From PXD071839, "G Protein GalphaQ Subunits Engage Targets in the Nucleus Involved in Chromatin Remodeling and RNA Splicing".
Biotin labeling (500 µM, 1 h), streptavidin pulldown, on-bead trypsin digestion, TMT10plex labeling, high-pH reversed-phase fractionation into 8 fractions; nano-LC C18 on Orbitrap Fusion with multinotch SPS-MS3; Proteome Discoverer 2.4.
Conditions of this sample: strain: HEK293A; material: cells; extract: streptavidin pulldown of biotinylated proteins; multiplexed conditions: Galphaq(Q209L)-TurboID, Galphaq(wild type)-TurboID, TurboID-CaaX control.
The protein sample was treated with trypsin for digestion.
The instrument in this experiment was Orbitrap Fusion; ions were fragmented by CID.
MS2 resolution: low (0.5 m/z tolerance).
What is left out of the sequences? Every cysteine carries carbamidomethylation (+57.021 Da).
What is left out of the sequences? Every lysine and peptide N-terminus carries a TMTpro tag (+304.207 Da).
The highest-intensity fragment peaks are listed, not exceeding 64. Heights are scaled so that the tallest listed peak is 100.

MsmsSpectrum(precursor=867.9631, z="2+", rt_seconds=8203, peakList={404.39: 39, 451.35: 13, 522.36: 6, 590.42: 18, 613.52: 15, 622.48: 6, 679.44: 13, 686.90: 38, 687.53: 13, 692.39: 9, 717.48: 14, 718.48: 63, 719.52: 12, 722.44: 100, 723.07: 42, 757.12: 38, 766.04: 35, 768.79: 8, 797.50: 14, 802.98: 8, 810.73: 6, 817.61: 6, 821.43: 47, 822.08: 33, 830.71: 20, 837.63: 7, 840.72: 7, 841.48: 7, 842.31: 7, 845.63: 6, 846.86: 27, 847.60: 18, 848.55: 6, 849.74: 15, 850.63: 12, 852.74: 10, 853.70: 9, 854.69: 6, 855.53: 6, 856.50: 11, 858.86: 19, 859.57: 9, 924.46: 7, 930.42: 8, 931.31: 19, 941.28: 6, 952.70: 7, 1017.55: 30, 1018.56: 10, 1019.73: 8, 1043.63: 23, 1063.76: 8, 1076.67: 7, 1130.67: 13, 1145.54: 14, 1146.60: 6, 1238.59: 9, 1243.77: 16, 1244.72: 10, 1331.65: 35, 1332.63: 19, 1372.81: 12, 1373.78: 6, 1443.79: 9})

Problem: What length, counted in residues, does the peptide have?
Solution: The peptide has 15 residues.

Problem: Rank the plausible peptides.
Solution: VSVGAPDLSLEASEG
Certainty: 0.99
Runners-up: none found

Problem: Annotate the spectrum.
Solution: 404.39 (b1), 590.42 (b3), 692.39 (y7), 718.48 (b5), 719.52 (b5 isotope), 797.50 (b6-H2O), 858.86 (prec-H2O++), 930.42 (b7), 1017.55 (y10), 1018.56 (y10 isotope), 1043.63 (b8), 1130.67 (b9), 1145.54 (y12), 1146.60 (y12 isotope), 1243.77 (b10), 1331.65 (y14), 1332.63 (y14 isotope), 1372.81 (b11), 1373.78 (b11 isotope), 1443.79 (b12)

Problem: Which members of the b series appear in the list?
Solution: b1, b3, b5, b7, b8, b9, b10, b11 and b12.

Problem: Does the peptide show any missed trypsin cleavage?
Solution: Zero missed sites.